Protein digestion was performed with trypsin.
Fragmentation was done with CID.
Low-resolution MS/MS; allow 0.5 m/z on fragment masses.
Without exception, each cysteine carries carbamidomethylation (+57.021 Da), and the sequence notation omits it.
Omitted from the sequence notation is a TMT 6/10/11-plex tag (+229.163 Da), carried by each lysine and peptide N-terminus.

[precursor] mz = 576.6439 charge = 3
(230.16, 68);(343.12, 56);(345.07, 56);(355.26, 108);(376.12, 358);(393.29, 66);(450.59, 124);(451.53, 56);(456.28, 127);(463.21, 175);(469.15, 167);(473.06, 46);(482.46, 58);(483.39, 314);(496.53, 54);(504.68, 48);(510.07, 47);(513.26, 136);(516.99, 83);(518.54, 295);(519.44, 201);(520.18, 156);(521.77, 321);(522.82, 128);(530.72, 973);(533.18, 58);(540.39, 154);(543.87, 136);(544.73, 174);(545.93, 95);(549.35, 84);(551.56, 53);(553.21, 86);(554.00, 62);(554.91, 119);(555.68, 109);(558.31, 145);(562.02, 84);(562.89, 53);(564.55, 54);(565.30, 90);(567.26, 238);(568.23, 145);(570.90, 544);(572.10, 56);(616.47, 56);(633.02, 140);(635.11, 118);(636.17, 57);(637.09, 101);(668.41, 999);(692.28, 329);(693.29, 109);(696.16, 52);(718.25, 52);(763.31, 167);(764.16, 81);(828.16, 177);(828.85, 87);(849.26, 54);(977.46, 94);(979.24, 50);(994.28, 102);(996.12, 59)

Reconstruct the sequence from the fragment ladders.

The precursor ion at m/z 576.6439 carries charge 3+, so its neutral mass is 1726.910 Da.

The y series goes from the C-terminus, and its starting value is water plus a proton (19.018):
y1 376.12: +357.10 = K(+229.16)
y2 463.21: +87.09 = S
y4 692.28: +229.07 = a gap that may be D + N, or Q + T (this step gives no order)
y5 763.31: +71.03 = A
Delta mass, final y ion to intact peptide (MH+): 964.61 = a stretch that the mass alone does not identify

b series | from N-terminus | start H+ (1.007):
b1 343.12: +342.11 = L/I with the terminal +229.16
b2 456.28: +113.16 = L/I
b3 553.21: +96.93 = P
b4 668.41: +115.20 = D

Across the two ladders, b 668.41 to the complement of y 763.31: 297.20 = a gap that may be C(+57.02) + H (this step gives no order)

What the steps support is LLPD<gap 297.20>A<gap 229.07>SK; they leave the rest open. Mass does not tell L from I, so L stands for either.

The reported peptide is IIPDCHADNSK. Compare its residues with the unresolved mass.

297.20 Da is C[Carbamidomethyl]H, whose residues add up to 297.090.
229.07 Da is DN, whose residues add up to 229.070.
The whole peptide comes to 1726.908 Da, against 1726.910 measured.

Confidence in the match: 0.99
Peak labels: 343.12 -> b1 | 376.12 -> y1 | 450.59 -> y6++ | 456.28 -> b2 | 463.21 -> y2 | 483.39 -> b6++ | 521.77 -> y7-H2O++ | 530.72 -> y7++ | 553.21 -> b3 | 567.26 -> b8-H2O++ | 570.90 -> parent-H2O+++ | 668.41 -> b4 | 692.28 -> y4 | 763.31 -> y5 | 764.16 -> y5 13C